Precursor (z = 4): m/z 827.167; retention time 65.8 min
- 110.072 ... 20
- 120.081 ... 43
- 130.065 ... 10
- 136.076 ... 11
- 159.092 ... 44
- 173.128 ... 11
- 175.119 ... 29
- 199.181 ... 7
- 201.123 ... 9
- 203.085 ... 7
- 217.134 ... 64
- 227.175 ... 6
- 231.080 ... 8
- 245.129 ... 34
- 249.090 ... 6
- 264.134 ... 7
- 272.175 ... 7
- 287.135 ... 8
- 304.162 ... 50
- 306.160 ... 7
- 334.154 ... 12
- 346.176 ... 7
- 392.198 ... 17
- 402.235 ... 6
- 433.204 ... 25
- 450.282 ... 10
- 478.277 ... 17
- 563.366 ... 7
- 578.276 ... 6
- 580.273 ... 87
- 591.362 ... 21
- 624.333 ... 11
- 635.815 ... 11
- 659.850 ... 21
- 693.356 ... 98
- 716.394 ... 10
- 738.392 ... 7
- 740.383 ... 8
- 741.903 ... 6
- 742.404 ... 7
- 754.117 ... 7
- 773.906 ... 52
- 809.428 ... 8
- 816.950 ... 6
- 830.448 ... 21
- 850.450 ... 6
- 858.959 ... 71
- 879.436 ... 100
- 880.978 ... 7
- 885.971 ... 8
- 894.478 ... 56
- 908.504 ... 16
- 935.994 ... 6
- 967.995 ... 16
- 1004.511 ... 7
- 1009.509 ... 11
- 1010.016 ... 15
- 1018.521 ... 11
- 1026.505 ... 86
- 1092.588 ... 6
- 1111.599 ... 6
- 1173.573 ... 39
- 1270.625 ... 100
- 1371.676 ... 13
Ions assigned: H immonium (110.072); F immonium (120.081); W immonium (159.092); internal VT-CO (173.128); y1 (175.119); a2 (199.181); internal VT (201.123); internal PF-CO (217.134); b2 (227.175); internal M[Oxidation]T-H2O (231.080); internal PF (245.129); internal M[Oxidation]T (249.090); y2-NH3 (287.135); y2 (304.162); internal FW-CO (306.160); internal FW (334.154); internal TPF (346.176); internal PFF (392.198); y3 (433.204); a4 (450.282); b4 (478.277); a5 (563.366); internal PFFW (578.276); y4 (580.273); b5 (591.362); b11(2+) (624.333); y9(2+) (635.815); b12(2+) (659.850); y5 (693.356); b13(2+) (716.394); b6 (738.392); b14(2+) (773.906); b7 (809.428); b15(2+) (830.448); b16-NH3(2+) (850.450); b16(2+) (858.959); y6 (879.436); b17-NH3(2+) (885.971); b17(2+) (894.478); b8 (908.504); b18(2+) (967.995); b19-H2O(2+) (1009.509); b19-H2O(2+) 13C (1010.016); b19(2+) (1018.521); y7 (1026.505); b10-H2O (1092.588); y8 (1173.573); y9 (1270.625); y10 (1371.676)
Top hit: LLNHIM[Oxidation]AVTTHALDLGAM[Oxidation]TPFFWLFEER
Confidence: high
PTMs: oxidation on M6 and oxidation on M18
Molecular formula: C153H229N37O41S2
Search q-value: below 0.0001
Source protein: NADH dehydrogenase [ubiquinone] iron-sulfur protein 2, mitochondrial (NDUFS2, O75306)
Protein's organism: Homo sapiens
Precursor neutral mass: 3304.639 Da

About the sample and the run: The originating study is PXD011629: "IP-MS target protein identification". The sample: material: SDS-PAGE gel band of immunoprecipitate; treatment: immunoprecipitation with monoclonal antibody; extract: antibody pull-down, in-gel digest. Digestion was done with trypsin. Fragmentation technique: HCD.